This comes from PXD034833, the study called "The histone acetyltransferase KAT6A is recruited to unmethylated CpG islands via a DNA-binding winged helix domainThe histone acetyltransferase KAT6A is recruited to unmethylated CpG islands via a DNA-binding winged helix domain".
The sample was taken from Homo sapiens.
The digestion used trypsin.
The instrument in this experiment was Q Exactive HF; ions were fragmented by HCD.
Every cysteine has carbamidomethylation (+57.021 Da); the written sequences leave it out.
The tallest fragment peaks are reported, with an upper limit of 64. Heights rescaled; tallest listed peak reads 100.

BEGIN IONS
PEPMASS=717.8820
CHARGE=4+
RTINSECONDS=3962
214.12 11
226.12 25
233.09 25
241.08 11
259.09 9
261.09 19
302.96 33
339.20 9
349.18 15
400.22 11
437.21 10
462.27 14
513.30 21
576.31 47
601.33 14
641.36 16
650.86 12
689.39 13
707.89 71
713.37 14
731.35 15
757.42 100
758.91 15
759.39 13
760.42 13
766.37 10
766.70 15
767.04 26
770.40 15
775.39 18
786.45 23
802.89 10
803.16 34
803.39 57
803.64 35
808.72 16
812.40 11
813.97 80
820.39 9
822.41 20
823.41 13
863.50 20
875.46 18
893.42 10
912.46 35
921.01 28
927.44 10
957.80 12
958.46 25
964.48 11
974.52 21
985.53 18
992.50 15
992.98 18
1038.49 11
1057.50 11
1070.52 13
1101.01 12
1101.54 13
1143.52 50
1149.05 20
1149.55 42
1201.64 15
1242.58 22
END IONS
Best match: DKGVLQEEEDVLVNVNLVDKERAEK
Estimated probability: 99%
Modifications: none | Share of listed intensity explained: 43% | Backbone bonds with an ion: 14 of 24 | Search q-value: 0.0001 | Protein: U4/U6.U5 tri-snRNP-associated protein 1 (SART1, O43290) | Residues: 278-302 | Species: Homo sapiens | Neutral mass: 2867.499 Da
What each peak is: 214.12 (internal-VN) | 226.12 (b2-H2O) | 241.08 (internal-EE-H2O) | 259.09 (internal-EE) | 400.22 (b4) | 513.30 (b5) | 601.33 (y10++) | 641.36 (b6) | 650.86 (y11++) | 707.89 (y12++) | 713.37 (prec-H2O++++) | 757.42 (y13++) | 770.40 (b7) | 813.97 (y14++) | 863.50 (y15++) | 875.46 (y7) | 921.01 (y16++) | 974.52 (y8) | 985.53 (y17++) | 1143.52 (b10) | 1201.64 (y10) | 1242.58 (b11)
Likely co-fragmented peptide: EMLPGALHGELHPSEGPWGAPREDMTPLNLSSR [z=5] - 261.09 (b2) | 349.18 (y3) | 462.27 (y4) | 576.31 (y5) | 689.39 (y6) | 786.45 (y7)